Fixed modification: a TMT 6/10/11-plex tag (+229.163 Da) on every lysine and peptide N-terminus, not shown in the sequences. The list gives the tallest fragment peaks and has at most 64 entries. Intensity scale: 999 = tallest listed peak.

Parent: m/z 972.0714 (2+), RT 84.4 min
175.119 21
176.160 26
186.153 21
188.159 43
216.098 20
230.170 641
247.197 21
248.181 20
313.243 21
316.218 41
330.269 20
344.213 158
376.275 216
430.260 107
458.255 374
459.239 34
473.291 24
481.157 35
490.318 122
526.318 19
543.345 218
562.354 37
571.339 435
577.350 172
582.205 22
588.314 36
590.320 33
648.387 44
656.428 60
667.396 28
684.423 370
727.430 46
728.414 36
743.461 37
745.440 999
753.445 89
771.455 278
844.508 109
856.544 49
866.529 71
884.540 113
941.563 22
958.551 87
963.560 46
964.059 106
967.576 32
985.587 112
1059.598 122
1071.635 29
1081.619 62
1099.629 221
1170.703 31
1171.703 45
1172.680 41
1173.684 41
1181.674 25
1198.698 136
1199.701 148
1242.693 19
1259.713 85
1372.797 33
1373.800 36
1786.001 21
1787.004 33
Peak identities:
mz,ion
376.275,y1
490.318,y2
577.350,y3
648.387,y4
745.440,y5
844.508,y6
958.551,y7
1059.598,y8
1172.680,y9
1259.713,y10
1372.797,y11
344.213,b1
458.255,b2
571.339,b3
684.423,b4
771.455,b5
884.540,b6
985.587,b7
1099.629,b8
1198.698,b9
473.291,y2-NH3
727.430,y5-H2O
728.414,y5-NH3
1242.693,y10-NH3
667.396,b4-NH3
753.445,b5-H2O
866.529,b6-H2O
967.576,b7-H2O
1081.619,b8-H2O
1181.674,b9-NH3
316.218,a1
430.260,a2
543.345,a3
656.428,a4
743.461,a5
856.544,a6
1071.635,a8
1170.703,a9
963.560,precursor-NH3^2
216.098,int TN
230.170,whole tag
1171.703,a9 M+1
1173.684,y9 M+1
1199.701,b9 M+1
1373.800,y11 M+1
Suggested sequence: NNLLSLTNVPASNK - 0.99
PTMs: only the fixed ones; Calculated mass: 1942.1253 Da; Observed mass: 1942.128 Da; Order not fixed by the main ion series: none

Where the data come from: Sample source (organism): Drosophila melanogaster. The protease used was trypsin. Recorded with HCD fragmentation (instrument: Orbitrap Fusion).